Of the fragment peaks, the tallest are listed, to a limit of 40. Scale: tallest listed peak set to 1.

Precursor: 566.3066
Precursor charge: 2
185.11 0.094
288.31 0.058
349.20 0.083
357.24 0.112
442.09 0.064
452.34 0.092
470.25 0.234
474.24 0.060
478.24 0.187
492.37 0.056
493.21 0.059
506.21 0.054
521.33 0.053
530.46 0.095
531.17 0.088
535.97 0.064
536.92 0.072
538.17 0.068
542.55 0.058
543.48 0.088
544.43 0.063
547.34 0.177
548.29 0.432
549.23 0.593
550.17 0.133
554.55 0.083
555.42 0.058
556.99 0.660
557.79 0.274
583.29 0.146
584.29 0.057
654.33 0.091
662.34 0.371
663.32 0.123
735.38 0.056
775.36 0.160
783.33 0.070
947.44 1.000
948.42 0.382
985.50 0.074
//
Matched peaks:
- y3 +AMK, 349.20
- y4 +E, 478.24
- y5 +A, 549.23
- y6 +I, 662.34
- y7 +L, 775.36
- y9 +GD, 947.44
- y9²⁺, 474.24
- b2 +AI, 185.11
- b4 +GD, 357.24
- b5 +L, 470.25
- b6 +I, 583.29
- b7 +A, 654.33
- b8 +E, 783.33
- b10 +AM, 985.50
- b5-H2O, 452.34
- y5-H2O or y10²⁺, 531.17
- precursor-H2O²⁺, 556.99
- y5 iso1, 550.17
- b6 iso1, 584.29
- y6 iso1, 663.32
- y9 iso1, 948.42
Peptide call: AIGDLIAEAMK (prob. 99%)
Modifications: none | Mass error: -1.7 ppm | Intensity explained: 71% | Observed mass: 1130.599 Da | Order not fixed by the main ion series: A1-I2, G3-D4, A9-M10

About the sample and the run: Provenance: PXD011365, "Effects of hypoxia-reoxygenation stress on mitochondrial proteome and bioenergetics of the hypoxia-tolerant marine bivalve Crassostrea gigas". The origin of the sample is Magallana gigas. The sample: material: gill mitochondria; extract: phosphoprotein-enriched mitochondrial proteins. Digestion of the proteins employed trypsin. Fragment tolerance: 0.5 m/z.